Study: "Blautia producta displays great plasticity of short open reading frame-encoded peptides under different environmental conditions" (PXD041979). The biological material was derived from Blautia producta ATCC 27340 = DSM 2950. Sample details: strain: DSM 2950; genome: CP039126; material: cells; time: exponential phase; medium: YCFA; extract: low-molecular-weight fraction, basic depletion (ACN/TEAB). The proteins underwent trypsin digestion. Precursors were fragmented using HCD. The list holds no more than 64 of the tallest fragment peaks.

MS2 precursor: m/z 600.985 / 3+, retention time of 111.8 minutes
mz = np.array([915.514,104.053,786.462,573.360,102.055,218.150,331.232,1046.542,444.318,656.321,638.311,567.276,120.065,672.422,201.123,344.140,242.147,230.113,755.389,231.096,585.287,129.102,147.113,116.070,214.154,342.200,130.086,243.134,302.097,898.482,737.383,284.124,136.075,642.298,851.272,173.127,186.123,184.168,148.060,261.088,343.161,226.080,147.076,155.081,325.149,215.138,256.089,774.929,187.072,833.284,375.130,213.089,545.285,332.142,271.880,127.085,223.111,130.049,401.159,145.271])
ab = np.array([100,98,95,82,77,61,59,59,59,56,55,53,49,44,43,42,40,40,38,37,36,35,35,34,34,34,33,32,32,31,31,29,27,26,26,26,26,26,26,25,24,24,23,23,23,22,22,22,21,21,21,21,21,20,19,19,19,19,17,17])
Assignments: y1 at 147.113, y2 at 218.150, y3 at 331.232, y4 at 444.318, y5 at 573.360, y6 at 672.422, y7 at 786.462, y8 at 915.514, y9 at 1046.542, b2 at 242.147, b5 at 585.287, b6 at 656.321, b7 at 755.389, y1-H2O at 129.102, y1-NH3 at 130.086, y2-NH3 at 201.123, y8-NH3 at 898.482, b5-H2O at 567.276, b6-H2O at 638.311, b7-H2O at 737.383, a2 at 214.154, DA internal at 187.072, EI-CO internal at 215.138, EI internal at 243.134, ME internal at 261.088, DDA internal at 302.097, ENV-H2O internal at 325.149, IID internal at 342.200, ENV internal at 343.161, MEN internal at 375.130, imm. E at 102.055, imm. M at 104.053
Sequence: QIIDDAVMENVEILAK 0.99
Explained intensity: 67% | Cleavages seen: 12 of 15 | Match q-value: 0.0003 | Organism: Blautia producta | Precursor neutral mass: 1799.933 Da